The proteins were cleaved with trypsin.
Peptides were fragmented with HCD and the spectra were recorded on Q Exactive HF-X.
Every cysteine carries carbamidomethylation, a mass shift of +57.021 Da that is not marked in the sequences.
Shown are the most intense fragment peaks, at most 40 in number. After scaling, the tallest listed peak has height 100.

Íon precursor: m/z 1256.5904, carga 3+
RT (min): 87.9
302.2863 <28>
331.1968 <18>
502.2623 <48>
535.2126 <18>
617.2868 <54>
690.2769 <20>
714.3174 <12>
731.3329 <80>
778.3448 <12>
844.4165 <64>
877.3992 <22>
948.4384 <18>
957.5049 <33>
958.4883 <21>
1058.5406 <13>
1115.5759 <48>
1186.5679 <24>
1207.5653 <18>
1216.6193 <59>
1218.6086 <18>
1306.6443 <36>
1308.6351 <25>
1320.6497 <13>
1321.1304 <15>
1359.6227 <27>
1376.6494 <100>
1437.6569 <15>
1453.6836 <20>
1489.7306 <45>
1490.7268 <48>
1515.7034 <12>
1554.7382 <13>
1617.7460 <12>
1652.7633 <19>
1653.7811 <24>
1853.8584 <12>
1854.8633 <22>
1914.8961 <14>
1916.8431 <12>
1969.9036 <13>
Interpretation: AYDNATAAVAKMVFTSSADGGSYICTGTLLNN(+0.98)GNSPK
Conf.: 98%
Not ruled out: none
Chemical formula: C160H251N43O58S2
Calculated monoisotopic mass: 3766.7455 Da
Cleavages seen: 20 of 36
Neutral mass: 3766.749 Da
Labelled peaks: 331.1968 (y_3); 502.2623 (y_5); 535.2126 (b_5); 617.2868 (y_6); 690.2769 (b_7-NH3); 714.3174 (y_7-NH3); 731.3329 (y_7); 778.3448 (b_8); 844.4165 (y_8); 877.3992 (b_9); 948.4384 (b_10); 957.5049 (y_9); 1058.5406 (y_10); 1115.5759 (y_11); 1207.5653 (b_12); 1216.6193 (y_12); 1306.6443 (b_13); 1359.6227 (y_13-NH3); 1376.6494 (y_13); 1437.6569 (y_28-NH3^2); 1453.6836 (b_29-H2O^2); 1489.7306 (y_14); 1490.7268 (y_14 M+1); 1554.7382 (b_15); 1652.7633 (y_15); 1653.7811 (b_33-NH3^2); 1853.8584 (y_18); 1854.8633 (y_18 M+1); 1914.8961 (b_19)